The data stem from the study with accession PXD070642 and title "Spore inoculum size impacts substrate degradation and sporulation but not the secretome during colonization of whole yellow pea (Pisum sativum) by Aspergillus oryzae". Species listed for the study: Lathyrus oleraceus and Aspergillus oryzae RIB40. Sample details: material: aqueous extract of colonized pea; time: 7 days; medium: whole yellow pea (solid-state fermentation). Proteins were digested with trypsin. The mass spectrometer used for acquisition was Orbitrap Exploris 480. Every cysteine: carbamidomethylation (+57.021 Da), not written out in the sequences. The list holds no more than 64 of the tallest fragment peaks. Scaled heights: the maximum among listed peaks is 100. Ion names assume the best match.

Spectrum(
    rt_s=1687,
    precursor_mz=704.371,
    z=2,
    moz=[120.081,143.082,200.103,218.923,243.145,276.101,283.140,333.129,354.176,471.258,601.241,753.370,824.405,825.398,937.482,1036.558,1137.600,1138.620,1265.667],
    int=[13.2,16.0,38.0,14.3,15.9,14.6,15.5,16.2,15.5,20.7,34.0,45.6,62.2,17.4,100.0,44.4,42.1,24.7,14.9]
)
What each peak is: 753.37 [y(7)]; 824.41 [y(8)]; 937.48 [y(9)]; 1036.56 [y(10)]; 1137.60 [y(11)]; 1265.67 [y(13)]; 143.08 [b(2)]; 200.10 [b(3)]; 471.26 [b(6)]; 354.18 [b(5)-H2O]
Proposed peptides:
1) AAGATVIATTSSTEK: 99%
Calculated monoisotopic mass: 1406.7253 Da
Protein: DNA, SC023 (AO090023000745, Q2UGR4)
Taxon: Aspergillus oryzae
Neutral mass: 1406.727 Da